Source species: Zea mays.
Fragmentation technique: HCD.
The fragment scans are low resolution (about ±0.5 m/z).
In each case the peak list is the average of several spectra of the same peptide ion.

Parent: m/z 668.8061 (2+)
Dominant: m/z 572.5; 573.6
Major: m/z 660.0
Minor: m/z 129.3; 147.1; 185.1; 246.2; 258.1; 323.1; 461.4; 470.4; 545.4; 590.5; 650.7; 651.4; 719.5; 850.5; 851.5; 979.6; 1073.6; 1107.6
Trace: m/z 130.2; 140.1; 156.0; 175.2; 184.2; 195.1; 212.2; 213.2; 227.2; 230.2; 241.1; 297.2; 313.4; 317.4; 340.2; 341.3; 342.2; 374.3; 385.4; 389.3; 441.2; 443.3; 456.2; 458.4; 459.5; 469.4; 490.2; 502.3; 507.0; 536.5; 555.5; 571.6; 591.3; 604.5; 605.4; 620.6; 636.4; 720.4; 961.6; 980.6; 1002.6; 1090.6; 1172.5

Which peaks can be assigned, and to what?
147.1 (y1); 212.2 (b2-H2O); 230.2 (b2); 246.2 (y2); 317.4 (y3); 340.2 (b3-H2O); 341.3 (b3-NH3); 374.3 (y4); 443.3 (y5-H2O); 461.4 (y5); 469.4 (b4-H2O); 470.4 (b4-NH3); 590.5 (y6); 591.3 (y6 isotope); 660.0 (p-H2O++); 719.5 (y7); 720.4 (y7 isotope); 850.5 (y8); 851.5 (y8 isotope); 961.6 (y9-H2O); 979.6 (y9); 980.6 (y9 isotope); 1090.6 (y10-NH3); 1107.6 (y10); 1172.5 (b11-H2O)

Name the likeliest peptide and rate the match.
QTQEMEESGAVK - 0.99

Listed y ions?
y1, y2, y3, y4, y5, y6, y7, y8, y9 and y10.

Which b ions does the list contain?
b2.

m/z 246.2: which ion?
m/z: 246.2 | Ion: y2 | Description: the last 2 residues (VK), charge 1+